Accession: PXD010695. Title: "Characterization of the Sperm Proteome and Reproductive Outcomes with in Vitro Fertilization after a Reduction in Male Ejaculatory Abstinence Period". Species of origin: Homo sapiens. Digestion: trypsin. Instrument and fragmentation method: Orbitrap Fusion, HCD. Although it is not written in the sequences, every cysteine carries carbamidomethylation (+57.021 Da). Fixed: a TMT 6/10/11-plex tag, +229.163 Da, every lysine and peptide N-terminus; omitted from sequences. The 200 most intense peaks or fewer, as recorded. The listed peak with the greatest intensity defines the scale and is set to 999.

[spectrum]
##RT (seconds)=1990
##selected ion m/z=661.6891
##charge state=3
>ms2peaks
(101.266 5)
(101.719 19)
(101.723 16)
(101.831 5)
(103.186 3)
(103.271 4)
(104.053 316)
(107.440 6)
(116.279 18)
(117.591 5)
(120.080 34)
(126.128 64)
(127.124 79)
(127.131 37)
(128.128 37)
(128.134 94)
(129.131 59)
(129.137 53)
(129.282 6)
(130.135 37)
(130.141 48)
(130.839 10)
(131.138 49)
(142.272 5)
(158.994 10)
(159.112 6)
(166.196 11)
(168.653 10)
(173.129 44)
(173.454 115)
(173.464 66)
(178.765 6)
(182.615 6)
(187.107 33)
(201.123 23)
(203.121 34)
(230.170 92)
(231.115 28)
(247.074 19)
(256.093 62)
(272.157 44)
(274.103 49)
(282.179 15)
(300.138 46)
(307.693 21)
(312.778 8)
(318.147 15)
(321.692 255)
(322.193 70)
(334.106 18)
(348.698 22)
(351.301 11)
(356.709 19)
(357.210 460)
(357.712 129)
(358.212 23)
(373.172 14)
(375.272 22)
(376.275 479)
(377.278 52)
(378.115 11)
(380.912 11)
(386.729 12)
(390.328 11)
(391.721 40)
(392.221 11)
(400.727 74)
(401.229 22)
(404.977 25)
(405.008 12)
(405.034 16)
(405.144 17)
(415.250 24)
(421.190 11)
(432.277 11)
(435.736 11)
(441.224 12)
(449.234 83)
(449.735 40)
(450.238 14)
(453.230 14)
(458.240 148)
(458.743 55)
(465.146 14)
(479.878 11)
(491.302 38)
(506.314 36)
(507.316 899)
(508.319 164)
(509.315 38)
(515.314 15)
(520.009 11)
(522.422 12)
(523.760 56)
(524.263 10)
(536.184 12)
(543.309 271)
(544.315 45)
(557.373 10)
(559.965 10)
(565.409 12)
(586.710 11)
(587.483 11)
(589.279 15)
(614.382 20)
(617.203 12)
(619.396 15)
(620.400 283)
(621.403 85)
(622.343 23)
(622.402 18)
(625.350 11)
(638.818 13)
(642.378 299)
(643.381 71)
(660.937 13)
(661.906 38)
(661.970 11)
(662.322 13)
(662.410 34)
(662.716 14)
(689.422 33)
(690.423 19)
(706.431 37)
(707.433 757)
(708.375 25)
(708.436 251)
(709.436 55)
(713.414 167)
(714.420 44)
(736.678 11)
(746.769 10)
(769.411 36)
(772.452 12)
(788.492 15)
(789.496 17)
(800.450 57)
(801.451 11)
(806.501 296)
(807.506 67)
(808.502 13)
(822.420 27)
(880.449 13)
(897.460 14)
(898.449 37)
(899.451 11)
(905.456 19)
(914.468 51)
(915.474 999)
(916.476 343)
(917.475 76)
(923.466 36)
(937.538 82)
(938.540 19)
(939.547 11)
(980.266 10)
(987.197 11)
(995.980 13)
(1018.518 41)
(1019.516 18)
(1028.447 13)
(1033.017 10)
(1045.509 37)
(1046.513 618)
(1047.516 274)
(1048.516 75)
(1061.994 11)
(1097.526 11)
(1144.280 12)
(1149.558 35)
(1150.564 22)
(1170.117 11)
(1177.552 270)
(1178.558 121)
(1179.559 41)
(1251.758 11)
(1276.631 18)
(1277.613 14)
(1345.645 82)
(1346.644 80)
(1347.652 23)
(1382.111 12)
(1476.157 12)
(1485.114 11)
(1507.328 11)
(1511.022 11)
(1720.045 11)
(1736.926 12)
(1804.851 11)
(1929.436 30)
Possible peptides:
  ANQVASDMMVSLMK [near certain]
Mods: only the fixed ones
Molecular formula: C78[13C]8H149N19[15N]2O25S3
Share of listed intensity explained: 75%
Backbone bonds with an ion: 12 of 13
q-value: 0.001
Protein: A-kinase anchor protein 4 (AKAP4, Q5JQC9)
Taxon: Homo sapiens
Measured neutral mass: 1982.045 Da
Peak labels: Imm-M (104.05), reporter (126.13), reporter (127.12), reporter (127.13), reporter (128.13), reporter (128.13), reporter (129.13), reporter (129.14), reporter (130.14), reporter (130.14), reporter (131.14), int. VS-CO (159.11), int. SL-CO (173.13), int. VS (187.11), int. SL (201.12), int. MV-CO (203.12), whole tag (230.17), int. MV (231.12), int. DM (247.07), int. ASD-H2O (256.09), int. ASD (274.10), int. MVS-H2O (300.14), int. MVS (318.15), int. SDM (334.11), int. VASD (373.17), y1 (376.28), y1 13C (377.28), int. DMM (378.12), int. ASDM (405.14), b2 (415.25), int. SDMM (465.15), y2 (507.32), y2 13C (508.32), a3 (515.31), b3 (543.31), b3 13C (544.32), a4 (614.38), y3 (620.40), y3 13C (621.40), y3 13C2 (622.40), b4-NH3 (625.35), b4 (642.38), b4 13C (643.38), y4-H2O (689.42), y4-H2O 13C (690.42), y4 (707.43), y4 13C (708.44), y4 13C2 (709.44), b5 (713.41), b5 13C (714.42), a6 (772.45), y5-H2O (788.49), b6 (800.45), b6 13C (801.45), y5 (806.50), y5 13C (807.51), b7-H2O (897.46), b7-NH3 (898.45), b7-NH3 13C (899.45), b7 (915.47), b7 13C (916.48), b7 13C2 (917.48), y6 (937.54), y6 13C (938.54), y6 13C2 (939.55), a8 (1018.52), a8 13C (1019.52), b8 (1046.51), b8 13C (1047.52), b8 13C2 (1048.52), a9 (1149.56), a9 13C (1150.56), b9 (1177.55), b9 13C (1178.56), b9 13C2 (1179.56), b10 (1276.63), b11-H2O (1345.65), b11-H2O 13C (1346.64), b11-H2O 13C2 (1347.65)